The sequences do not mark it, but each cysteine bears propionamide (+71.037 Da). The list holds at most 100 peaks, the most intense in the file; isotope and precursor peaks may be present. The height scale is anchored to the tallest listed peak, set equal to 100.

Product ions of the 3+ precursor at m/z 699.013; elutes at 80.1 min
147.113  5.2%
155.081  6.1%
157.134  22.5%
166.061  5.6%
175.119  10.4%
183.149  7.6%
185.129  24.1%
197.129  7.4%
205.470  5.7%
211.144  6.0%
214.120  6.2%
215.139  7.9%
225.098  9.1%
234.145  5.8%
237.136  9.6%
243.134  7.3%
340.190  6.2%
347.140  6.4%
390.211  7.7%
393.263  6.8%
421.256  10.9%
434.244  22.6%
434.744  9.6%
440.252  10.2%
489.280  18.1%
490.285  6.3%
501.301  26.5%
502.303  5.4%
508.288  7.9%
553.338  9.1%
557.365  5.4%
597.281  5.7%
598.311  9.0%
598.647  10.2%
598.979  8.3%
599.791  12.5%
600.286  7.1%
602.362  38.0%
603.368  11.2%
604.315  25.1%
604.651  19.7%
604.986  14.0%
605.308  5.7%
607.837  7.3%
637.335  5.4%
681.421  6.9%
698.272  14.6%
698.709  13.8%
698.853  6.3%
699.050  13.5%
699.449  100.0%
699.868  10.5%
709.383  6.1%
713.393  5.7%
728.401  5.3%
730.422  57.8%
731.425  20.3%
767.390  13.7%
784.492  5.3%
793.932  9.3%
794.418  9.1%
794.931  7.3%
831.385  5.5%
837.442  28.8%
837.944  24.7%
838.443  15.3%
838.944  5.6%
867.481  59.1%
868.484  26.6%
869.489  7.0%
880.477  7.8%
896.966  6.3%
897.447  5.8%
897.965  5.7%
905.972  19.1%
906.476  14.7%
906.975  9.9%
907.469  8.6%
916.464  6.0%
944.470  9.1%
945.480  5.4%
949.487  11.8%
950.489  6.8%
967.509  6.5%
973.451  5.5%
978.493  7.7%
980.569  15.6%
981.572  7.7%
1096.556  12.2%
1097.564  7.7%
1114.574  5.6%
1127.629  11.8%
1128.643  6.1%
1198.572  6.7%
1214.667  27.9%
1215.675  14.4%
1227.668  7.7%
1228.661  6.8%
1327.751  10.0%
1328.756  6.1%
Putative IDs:
1. ESELELPVPGAGGDGADPGLSK - weak
Observed mass: 2094.017 Da
Marked peaks: 501.30 -> y5, 599.79 -> y14(2+), 598.31 -> y6-H2O, 1198.57 -> y14, 234.15 -> y2, 897.45 -> b8, 973.45 -> y11, 502.30 -> y5 13C, 147.11 -> y1

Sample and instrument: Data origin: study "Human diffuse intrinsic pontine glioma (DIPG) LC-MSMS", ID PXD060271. The sample was taken from Homo sapiens. For digestion, trypsin was used. Fragment spectra were generated by HCD and measured on Q Exactive HF.